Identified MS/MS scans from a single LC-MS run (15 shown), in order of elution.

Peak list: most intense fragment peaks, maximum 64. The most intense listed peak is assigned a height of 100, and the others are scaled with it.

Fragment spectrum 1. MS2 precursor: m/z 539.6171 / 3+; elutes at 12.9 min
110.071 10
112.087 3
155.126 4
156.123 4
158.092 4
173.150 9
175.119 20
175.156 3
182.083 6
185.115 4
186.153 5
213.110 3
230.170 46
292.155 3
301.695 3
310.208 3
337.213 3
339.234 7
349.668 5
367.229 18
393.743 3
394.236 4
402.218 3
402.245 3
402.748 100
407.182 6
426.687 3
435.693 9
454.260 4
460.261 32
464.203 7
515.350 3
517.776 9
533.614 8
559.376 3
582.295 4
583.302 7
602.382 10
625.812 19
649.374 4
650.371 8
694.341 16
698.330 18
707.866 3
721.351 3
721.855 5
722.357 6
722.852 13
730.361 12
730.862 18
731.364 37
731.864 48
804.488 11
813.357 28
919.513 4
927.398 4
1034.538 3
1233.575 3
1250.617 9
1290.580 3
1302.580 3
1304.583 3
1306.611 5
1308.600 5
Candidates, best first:
1. (tmt)-HSEDDGGASK(tmt)R | confident, 99%
Modified residues: a TMT 6/10/11-plex tag on the N-terminus and a TMT 6/10/11-plex tag on K10; Calculated mass: 1615.8320 Da; Mass error: -1.6 ppm; Precursor neutral mass: 1615.829 Da; Stretches of unproven order: S9-K10
Fragment assignments:
402.748: y6++
230.170: cleaved tag
460.261: y7++
813.357: b5
175.119: y1
625.812: y10++
698.330: b4
367.229: b1
804.488: y6
602.382: y3-NH3
110.071: imm H
435.693: b6++
1250.617: y10
517.776: y8++
533.614: parent-H2O+++
339.234: a1
464.203: b7++
583.302: b3
407.182: b5++
349.668: b4++
454.260: b2
927.398: b7
582.295: y9++
394.236: y6-NH3++
919.513: y7
158.092: y1-NH3
393.743: y6-H2O++
1034.538: y8
301.695: y3-NH3++
515.350: y2-NH3
112.087: imm R-NH3
292.155: b3++
426.687: b6-H2O++
310.208: y3++
337.213: y4-NH3++

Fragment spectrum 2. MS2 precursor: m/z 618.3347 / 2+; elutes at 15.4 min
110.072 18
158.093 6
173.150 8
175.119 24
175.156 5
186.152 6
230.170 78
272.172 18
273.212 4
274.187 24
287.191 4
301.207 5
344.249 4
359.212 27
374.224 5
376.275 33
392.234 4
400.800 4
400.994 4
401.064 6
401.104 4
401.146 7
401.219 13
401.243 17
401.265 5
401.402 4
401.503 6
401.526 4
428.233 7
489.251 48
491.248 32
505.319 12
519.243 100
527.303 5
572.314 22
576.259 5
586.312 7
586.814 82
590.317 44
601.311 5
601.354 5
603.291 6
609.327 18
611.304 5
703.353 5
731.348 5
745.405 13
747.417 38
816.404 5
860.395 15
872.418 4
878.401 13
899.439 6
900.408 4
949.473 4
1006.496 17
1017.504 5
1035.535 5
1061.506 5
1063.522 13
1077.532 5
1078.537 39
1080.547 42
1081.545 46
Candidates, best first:
1. (tmt)-GSDNQEK(tmt) | confident, 99%
Modified residues: a TMT 6/10/11-plex tag on the N-terminus and a TMT 6/10/11-plex tag on K7; Calculated mass: 1234.6559 Da; Mass error: -0.9 ppm; Precursor neutral mass: 1234.655 Da; Stretches of unproven order: none
Fragment assignments:
230.170: cleaved tag
489.251: b3
747.417: y4
376.275: y1
609.327: parent-H2O++
860.395: b6
505.319: y2
603.291: b4
731.348: b5
374.224: b2
703.353: a5
949.473: y6
287.191: b1

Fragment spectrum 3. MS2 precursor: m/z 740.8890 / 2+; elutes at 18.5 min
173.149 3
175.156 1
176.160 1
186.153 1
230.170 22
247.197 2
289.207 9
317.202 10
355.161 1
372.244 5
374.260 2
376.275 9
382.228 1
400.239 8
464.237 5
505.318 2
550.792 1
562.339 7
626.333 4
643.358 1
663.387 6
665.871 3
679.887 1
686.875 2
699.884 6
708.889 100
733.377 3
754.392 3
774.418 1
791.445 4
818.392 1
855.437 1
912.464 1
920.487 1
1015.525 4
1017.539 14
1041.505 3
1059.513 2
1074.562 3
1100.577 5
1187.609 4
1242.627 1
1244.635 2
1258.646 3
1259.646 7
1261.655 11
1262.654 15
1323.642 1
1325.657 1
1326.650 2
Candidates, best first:
1. (tmt)-SM(ox)PEQTGEK(tmt) | confident, 99%
Modified residues: a TMT 6/10/11-plex tag on the N-terminus, oxidation on M2 and a TMT 6/10/11-plex tag on K9; Calculated mass: 1479.7645 Da; Mass error: -0.7 ppm; Precursor neutral mass: 1479.763 Da; Stretches of unproven order: none
Fragment assignments:
708.889: parent-CH4SO++
230.170: cleaved tag
1017.539: y7
317.202: b1
376.275: y1
289.207: a1
400.239: b2-CH4SO
562.339: y3
663.387: y4
1100.577: y8-CH4SO
464.237: b2
791.445: y5
626.333: b4-CH4SO
1041.505: b8-CH4SO
754.392: b5-CH4SO
505.318: y2
855.437: b6-CH4SO
920.487: y6
774.418: y5-NH3
355.161: int(PEQ)
912.464: b7-CH4SO
818.392: b5

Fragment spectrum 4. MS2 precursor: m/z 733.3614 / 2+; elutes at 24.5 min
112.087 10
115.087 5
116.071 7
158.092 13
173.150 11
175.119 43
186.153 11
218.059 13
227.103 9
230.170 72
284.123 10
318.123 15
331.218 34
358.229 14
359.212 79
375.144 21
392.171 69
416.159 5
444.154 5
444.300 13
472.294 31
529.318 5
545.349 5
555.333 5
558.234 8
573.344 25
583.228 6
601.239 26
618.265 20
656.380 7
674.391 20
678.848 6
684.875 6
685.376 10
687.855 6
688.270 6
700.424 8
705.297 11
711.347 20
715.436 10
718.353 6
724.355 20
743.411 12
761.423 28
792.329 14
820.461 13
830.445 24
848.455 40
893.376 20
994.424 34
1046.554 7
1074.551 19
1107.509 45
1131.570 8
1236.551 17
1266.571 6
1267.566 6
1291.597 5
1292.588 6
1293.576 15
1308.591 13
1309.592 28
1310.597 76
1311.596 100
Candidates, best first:
1. (tmt)-ELTTSSPEGC(cam)R | confident, 99%
Modified residues: a TMT 6/10/11-plex tag on the N-terminus and carbamidomethylation on C10; Calculated mass: 1464.7081 Da; Mass error: +0.1 ppm; Precursor neutral mass: 1464.708 Da; Stretches of unproven order: P7-E8
Fragment assignments:
359.212: b1
230.170: cleaved tag
392.171: y3
1107.509: y10
175.119: y1
848.455: b6
331.218: a1
994.424: y9
472.294: b2
761.423: b5
601.239: y5-NH3
573.344: b3
830.445: b6-H2O
375.144: y3-NH3
674.391: b4
724.355: parent-H2O++
618.265: y5
893.376: y8
1074.551: b8
318.123: y2-NH3
792.329: y7
820.461: a6
218.059: int(GC(cam))
158.092: y1-NH3
444.300: a2
743.411: b5-H2O
705.297: y6
284.123: int(PEG)
112.087: imm R-NH3
227.103: int(PE)
1131.570: b9
656.380: b4-H2O
1046.554: a8
688.270: y6-NH3
545.349: a3
444.154: int(PEGC(cam))
1291.597: b10
555.333: b3-H2O

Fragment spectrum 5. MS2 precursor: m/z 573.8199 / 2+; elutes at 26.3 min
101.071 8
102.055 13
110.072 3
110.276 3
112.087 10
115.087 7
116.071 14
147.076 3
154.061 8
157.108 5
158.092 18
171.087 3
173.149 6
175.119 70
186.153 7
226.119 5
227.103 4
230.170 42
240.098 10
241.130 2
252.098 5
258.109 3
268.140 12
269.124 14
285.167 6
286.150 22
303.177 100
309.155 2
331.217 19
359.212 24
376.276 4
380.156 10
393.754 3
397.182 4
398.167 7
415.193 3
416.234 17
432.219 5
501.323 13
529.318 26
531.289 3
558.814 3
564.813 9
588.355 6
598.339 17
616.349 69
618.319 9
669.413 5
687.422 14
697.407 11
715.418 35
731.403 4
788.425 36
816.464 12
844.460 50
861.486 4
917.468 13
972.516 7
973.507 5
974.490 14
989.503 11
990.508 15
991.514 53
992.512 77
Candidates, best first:
1. (tmt)-EGLSVEQR | confident, 99%
Modified residues: a TMT 6/10/11-plex tag on the N-terminus; Calculated mass: 1145.6243 Da; Mass error: +0.8 ppm; Precursor neutral mass: 1145.625 Da; Stretches of unproven order: none
Fragment assignments:
303.177: y2
175.119: y1
616.349: b4
844.460: b6
230.170: cleaved tag
788.425: y7
715.418: b5
529.318: b3
359.212: b1
286.150: y2-NH3
331.217: a1
158.092: y1-NH3
416.234: b2
598.339: b4-H2O
687.422: a5
102.055: imm E
501.323: a3
816.464: a6
697.407: b5-H2O
240.098: int(EQ-H2O)
112.087: imm R-NH3
564.813: parent-H2O++
618.319: y5
101.071: imm Q
972.516: b7
285.167: y2-H2O
588.355: a4
157.108: y1-H2O
432.219: y3
731.403: y6
258.109: int(EQ)
415.193: y3-NH3
531.289: y4

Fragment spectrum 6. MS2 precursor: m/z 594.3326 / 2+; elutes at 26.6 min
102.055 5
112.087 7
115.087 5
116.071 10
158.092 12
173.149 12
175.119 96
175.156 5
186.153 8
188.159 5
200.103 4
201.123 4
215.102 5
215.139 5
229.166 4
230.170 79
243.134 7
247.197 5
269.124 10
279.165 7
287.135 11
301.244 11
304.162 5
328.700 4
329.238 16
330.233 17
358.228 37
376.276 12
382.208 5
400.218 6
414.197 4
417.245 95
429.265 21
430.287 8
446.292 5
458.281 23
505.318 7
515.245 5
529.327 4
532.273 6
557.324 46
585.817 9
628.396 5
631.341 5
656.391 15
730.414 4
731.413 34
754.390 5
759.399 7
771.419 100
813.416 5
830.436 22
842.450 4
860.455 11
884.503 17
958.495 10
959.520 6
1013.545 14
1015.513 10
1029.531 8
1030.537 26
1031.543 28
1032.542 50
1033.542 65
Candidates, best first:
1. (tmt)-QAQVDLER | confident, 99%
Modified residues: a TMT 6/10/11-plex tag on the N-terminus; Calculated mass: 1186.6509 Da; Mass error: -0.2 ppm; Precursor neutral mass: 1186.651 Da; Stretches of unproven order: none
Fragment assignments:
771.419: b5
175.119: y1
417.245: y3
230.170: cleaved tag
557.324: b3
358.228: b1
830.436: y7
429.265: b2
330.233: a1
884.503: b6
656.391: b4
1013.545: b7
158.092: y1-NH3
287.135: y2-NH3
585.817: parent-NH3++
112.087: imm R-NH3
243.134: int(LE)
759.399: y6
532.273: y4
400.218: y3-NH3
215.102: int(VD)
304.162: y2
754.390: b5-NH3
631.341: y5
813.416: y7-NH3
515.245: y4-NH3
102.055: imm E
215.139: int(LE-CO)
628.396: a4
529.327: a3
200.103: int(AQ)
414.197: int(AQVD)

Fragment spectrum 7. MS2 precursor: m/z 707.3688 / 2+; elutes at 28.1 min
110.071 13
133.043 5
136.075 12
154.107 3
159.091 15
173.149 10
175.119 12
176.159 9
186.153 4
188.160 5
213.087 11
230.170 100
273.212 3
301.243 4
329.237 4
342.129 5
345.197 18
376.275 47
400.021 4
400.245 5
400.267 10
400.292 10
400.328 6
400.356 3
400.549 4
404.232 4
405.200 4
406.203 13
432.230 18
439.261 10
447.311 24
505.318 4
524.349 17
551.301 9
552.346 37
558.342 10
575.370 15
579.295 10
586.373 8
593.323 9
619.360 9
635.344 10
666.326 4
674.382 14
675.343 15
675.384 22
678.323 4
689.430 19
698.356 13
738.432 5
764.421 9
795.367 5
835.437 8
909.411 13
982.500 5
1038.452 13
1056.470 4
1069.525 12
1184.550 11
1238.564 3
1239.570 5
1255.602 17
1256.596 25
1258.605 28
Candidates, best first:
1. (tmt)-DSFSENEK(tmt) | confident, 99%
Modified residues: a TMT 6/10/11-plex tag on the N-terminus and a TMT 6/10/11-plex tag on K8; Calculated mass: 1412.7189 Da; Mass error: +2.9 ppm; Precursor neutral mass: 1412.723 Da; Stretches of unproven order: none
Fragment assignments:
230.170: cleaved tag
376.275: y1
432.230: b2
345.197: b1
698.356: parent-H2O++
909.411: b6
1038.452: b7
1069.525: y7
579.295: b3
619.360: y3
551.301: a3
835.437: y5
982.500: y6
795.367: b5
666.326: b4
505.318: y2
404.232: a2

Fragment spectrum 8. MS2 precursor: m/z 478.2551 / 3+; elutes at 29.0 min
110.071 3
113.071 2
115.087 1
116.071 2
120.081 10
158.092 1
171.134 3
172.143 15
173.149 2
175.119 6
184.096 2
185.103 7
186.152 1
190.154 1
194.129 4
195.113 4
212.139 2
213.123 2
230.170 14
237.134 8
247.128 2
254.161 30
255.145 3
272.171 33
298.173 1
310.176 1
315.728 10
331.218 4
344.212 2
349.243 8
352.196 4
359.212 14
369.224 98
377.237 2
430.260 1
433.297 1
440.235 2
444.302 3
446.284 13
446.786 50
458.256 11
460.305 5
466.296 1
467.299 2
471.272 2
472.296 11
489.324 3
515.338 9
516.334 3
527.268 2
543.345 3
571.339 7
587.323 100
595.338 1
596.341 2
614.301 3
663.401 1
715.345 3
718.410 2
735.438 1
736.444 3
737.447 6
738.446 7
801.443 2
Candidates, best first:
1. (tmt)-NNLFTSSAGHR | probable, 90%
Modified residues: a TMT 6/10/11-plex tag on the N-terminus; Calculated mass: 1431.7422 Da; Mass error: +0.9 ppm; Precursor neutral mass: 1431.743 Da; Stretches of unproven order: G9-H10
Fragment assignments:
230.170: cleaved tag
458.256: b2
120.081: imm F
185.103: y3++
571.339: b3
175.119: y1
110.071: imm H
614.301: y6
715.345: y7
543.345: a3
718.410: b4
801.443: b5-H2O
527.268: y5
344.212: b1
440.235: y4
158.092: y1-NH3
430.260: a2

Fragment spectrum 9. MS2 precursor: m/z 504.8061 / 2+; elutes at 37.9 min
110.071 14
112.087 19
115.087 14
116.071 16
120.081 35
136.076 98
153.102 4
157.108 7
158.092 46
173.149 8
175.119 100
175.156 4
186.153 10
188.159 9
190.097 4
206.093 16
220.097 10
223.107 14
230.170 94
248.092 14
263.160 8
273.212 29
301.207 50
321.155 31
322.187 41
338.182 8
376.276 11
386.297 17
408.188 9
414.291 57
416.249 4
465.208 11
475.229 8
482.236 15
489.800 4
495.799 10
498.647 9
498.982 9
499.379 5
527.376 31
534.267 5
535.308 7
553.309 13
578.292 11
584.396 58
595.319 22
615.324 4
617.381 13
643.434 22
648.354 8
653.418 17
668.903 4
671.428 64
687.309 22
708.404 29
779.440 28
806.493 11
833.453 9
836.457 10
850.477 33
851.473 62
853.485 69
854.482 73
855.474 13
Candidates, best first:
1. (tmt)-AILGSYR | confident, 99%
Modified residues: a TMT 6/10/11-plex tag on the N-terminus; Calculated mass: 1007.5967 Da; Mass error: +1.0 ppm; Precursor neutral mass: 1007.598 Da; Stretches of unproven order: none
Fragment assignments:
175.119: y1
136.076: imm Y
230.170: cleaved tag
671.428: b5
584.396: b4
414.291: b2
301.207: b1
158.092: y1-NH3
527.376: b3
321.155: y2-NH3
273.212: a1
708.404: y6
643.434: a5
595.319: y5
112.087: imm R-NH3
386.297: a2
653.418: b5-H2O
482.236: y4
578.292: y5-NH3
465.208: y4-NH3
495.799: parent-H2O++
408.188: y3-NH3
338.182: y2
157.108: y1-H2O
499.379: a3

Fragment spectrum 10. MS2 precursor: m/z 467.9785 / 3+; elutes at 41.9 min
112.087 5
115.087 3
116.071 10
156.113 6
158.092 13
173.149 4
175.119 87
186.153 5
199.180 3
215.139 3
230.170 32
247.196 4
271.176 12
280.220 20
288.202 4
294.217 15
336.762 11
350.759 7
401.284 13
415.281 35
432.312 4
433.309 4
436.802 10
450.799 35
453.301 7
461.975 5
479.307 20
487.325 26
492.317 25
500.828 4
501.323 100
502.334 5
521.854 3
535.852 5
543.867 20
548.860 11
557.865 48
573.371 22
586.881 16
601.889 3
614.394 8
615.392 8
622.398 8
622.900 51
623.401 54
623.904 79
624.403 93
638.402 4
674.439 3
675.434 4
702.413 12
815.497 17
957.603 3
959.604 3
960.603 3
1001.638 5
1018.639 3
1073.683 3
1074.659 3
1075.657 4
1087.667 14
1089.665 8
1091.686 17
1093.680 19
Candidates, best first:
1. (tmt)-K(tmt)LEATLIR | confident, 99%
Modified residues: a TMT 6/10/11-plex tag on the N-terminus and a TMT 6/10/11-plex tag on K1; Calculated mass: 1400.9121 Da; Mass error: +1.1 ppm; Precursor neutral mass: 1400.914 Da; Stretches of unproven order: none
Fragment assignments:
501.323: b5++
175.119: y1
557.865: b6++
450.799: b4++
415.281: b3++
230.170: cleaved tag
492.317: b5-H2O++
573.371: y5
815.497: y7
294.217: b1++
158.092: y1-NH3
401.284: y3
702.413: y6
271.176: y2-NH3
548.860: b6-H2O++
350.759: b2++
1001.638: b5
112.087: imm R-NH3
502.334: y4
461.975: parent-H2O+++
288.202: y2
215.139: int(TL)

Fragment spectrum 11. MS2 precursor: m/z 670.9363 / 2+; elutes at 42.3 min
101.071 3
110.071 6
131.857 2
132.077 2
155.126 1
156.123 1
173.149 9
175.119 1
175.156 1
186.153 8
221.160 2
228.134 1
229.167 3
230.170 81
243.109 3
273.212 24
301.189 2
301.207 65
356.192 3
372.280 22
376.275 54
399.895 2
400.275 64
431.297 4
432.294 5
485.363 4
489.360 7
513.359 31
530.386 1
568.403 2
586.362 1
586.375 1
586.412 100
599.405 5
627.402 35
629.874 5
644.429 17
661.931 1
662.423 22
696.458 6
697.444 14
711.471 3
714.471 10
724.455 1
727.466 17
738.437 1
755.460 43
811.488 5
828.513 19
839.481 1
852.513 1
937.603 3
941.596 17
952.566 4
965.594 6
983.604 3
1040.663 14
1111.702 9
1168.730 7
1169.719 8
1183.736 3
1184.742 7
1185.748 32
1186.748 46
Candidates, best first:
1. (tmt)-AVLNQPLK(tmt) | confident, 99%
Modified residues: a TMT 6/10/11-plex tag on the N-terminus and a TMT 6/10/11-plex tag on K8; Calculated mass: 1339.8593 Da; Mass error: -0.9 ppm; Precursor neutral mass: 1339.858 Da; Stretches of unproven order: none
Fragment assignments:
586.412: y3
230.170: cleaved tag
301.207: b1
400.275: b2
376.275: y1
755.460: b5
627.402: b4
513.359: b3
273.212: a1
662.423: parent-NH3++
372.280: a2
828.513: y5
727.466: a5
941.596: y6
697.444: y4-NH3
1040.663: y7
714.471: y4
489.360: y2
696.458: y4-H2O
965.594: b7
599.405: a4
811.488: y5-NH3
485.363: a3
937.603: a7
243.109: int(NQ)
101.071: imm Q
356.192: int(LNQ)
568.403: y3-H2O
738.437: b5-NH3
661.931: parent-H2O++
852.513: b6
228.134: int(LN)

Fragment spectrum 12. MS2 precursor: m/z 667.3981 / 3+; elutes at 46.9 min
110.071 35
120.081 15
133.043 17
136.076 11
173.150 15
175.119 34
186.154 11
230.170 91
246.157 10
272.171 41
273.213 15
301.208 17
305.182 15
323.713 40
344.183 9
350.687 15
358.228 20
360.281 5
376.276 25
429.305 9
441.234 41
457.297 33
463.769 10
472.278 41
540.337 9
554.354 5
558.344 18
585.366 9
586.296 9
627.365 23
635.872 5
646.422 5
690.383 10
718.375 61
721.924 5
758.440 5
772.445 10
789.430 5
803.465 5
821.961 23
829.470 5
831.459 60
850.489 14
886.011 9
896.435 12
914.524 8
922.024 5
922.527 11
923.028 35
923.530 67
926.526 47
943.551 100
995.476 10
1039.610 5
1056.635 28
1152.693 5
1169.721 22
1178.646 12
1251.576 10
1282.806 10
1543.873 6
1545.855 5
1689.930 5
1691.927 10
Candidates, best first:
1. (tmt)-AGVTC(cam)IILPAENRK(tmt) | confident, 99%
Modified residues: a TMT 6/10/11-plex tag on the N-terminus, carbamidomethylation on C5 and a TMT 6/10/11-plex tag on K14; Calculated mass: 1999.1654 Da; Mass error: +3.5 ppm; Precursor neutral mass: 1999.172 Da; Stretches of unproven order: P9-E11, N12-R13
Fragment assignments:
943.551: y6
230.170: cleaved tag
718.375: b5
831.459: b6
926.526: b7-H2O
472.278: y6++
323.713: y3++
457.297: b3
1056.635: y7
376.276: y1
1169.721: y8
358.228: b2
558.344: b4
133.043: imm C(cam)
301.208: b1
273.213: a1
850.489: y13++
772.445: y11++
463.769: y6-NH3++
1282.806: y9
690.383: a5
585.366: y8++
540.337: b4-H2O
429.305: a3
1543.873: y11
803.465: a6
721.924: y10++
1039.610: b8-H2O
646.422: y3
1152.693: y8-NH3
758.440: y4-NH3
829.470: y5-NH3

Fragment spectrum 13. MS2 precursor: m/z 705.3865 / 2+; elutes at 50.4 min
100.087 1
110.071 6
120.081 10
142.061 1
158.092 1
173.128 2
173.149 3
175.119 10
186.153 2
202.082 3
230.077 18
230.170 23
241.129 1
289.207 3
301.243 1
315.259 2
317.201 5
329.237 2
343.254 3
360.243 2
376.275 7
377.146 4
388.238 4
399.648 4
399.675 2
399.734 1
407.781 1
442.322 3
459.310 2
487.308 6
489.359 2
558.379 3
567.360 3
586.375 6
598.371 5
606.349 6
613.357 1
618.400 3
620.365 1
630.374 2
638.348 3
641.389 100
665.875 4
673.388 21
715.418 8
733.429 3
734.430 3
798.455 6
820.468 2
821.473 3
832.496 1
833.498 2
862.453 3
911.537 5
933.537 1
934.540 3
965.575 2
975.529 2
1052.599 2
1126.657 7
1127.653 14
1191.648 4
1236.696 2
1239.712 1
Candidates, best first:
1. (tmt)-SAVVEM(ox)LIM(ox)R | probable, 90%
Modified residues: a TMT 6/10/11-plex tag on the N-terminus, oxidation on M6 and oxidation on M9; Calculated mass: 1408.7621 Da; Mass error: -2.6 ppm; Precursor neutral mass: 1408.758 Da; Stretches of unproven order: I8-M9
Fragment assignments:
230.170: cleaved tag
673.388: parent-CH4SO++
175.119: y1
715.418: b5
487.308: b3
798.455: b6-CH4SO
586.375: b4
317.201: b1
911.537: b7-CH4SO
388.238: b2
558.379: a4
289.207: a1
862.453: b6
459.310: a3
975.529: b7
360.243: a2
158.092: y1-NH3

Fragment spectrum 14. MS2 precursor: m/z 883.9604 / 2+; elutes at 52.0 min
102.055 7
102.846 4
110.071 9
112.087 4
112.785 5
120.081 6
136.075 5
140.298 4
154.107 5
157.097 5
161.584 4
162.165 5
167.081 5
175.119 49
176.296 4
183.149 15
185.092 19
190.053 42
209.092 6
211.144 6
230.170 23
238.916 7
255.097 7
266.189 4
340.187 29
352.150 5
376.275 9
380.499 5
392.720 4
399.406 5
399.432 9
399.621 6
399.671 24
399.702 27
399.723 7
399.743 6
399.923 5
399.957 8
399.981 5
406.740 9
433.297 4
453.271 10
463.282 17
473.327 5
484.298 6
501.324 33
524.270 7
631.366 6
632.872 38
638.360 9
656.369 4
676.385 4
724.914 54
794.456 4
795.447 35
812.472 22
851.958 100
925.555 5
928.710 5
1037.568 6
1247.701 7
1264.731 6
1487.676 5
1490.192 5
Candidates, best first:
1. (ac)-M(ox)EPSPLELPVDAVRR | confident, 99%
Modified residues: acetylation on the N-terminus and oxidation on M1; Calculated mass: 1765.9033 Da; Mass error: +1.7 ppm; Precursor neutral mass: 1765.906 Da; Stretches of unproven order: P5-E7, P9-D11, A12-R14
Fragment assignments:
851.958: parent-CH4SO++
724.914: y13++
175.119: y1
190.053: b1
632.872: y11++
795.447: y7-NH3
501.324: y4
340.187: int(PLE)
812.472: y7
185.092: int(PS)
463.282: y8++
183.149: int(PL-CO)
453.271: int(PLEL)
406.740: y7++
638.360: int(PVDAVR)
524.270: int(PSPLE)
255.097: b2-CH4SO
1247.701: y11-NH3
102.055: imm E
1037.568: y9-NH3
484.298: y4-NH3
211.144: int(PL)
1264.731: y11
925.555: y8
352.150: b3-CH4SO
167.081: int(PS-H2O)
157.097: int(PS-CO)
112.087: imm R-NH3
794.456: y7-H2O
676.385: y12++

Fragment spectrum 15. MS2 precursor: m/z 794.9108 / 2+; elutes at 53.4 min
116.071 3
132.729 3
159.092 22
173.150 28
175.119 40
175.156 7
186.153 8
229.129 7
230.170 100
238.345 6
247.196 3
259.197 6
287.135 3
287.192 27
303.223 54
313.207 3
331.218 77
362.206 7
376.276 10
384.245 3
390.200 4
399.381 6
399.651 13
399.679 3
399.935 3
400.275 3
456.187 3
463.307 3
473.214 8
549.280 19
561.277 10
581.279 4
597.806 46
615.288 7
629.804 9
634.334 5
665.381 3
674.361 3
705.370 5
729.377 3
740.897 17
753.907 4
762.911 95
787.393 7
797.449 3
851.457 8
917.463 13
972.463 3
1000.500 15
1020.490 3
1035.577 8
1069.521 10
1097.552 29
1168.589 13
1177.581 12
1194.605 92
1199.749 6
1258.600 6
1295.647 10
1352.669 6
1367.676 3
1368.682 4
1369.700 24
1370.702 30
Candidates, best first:
1. (tmt)-TPPM(ox)GWLAWER | confident, 99%
Modified residues: a TMT 6/10/11-plex tag on the N-terminus and oxidation on M4; Calculated mass: 1587.8071 Da; Mass error: -0.0 ppm; Precursor neutral mass: 1587.807 Da; Stretches of unproven order: P3-M4, A8-E10
Fragment assignments:
230.170: cleaved tag
762.911: parent-CH4SO++
1194.605: y10-CH4SO
331.218: b1
303.223: a1
597.806: y10-CH4SO++
175.119: y1
1097.552: y9-CH4SO
159.092: imm W
549.280: y9-CH4SO++
1000.500: y8-CH4SO
917.463: y7
561.277: y4
629.804: y10++
473.214: y3-NH3
851.457: b6-CH4SO
1035.577: b8-CH4SO
1258.600: y10
581.279: y9++
400.275: a2
665.381: b5-CH4SO
287.135: y2-NH3
729.377: b5
674.361: y5

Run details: Biological source: Rattus norvegicus. The digesting enzyme was trypsin. Data were collected with HCD fragmentation on Q Exactive.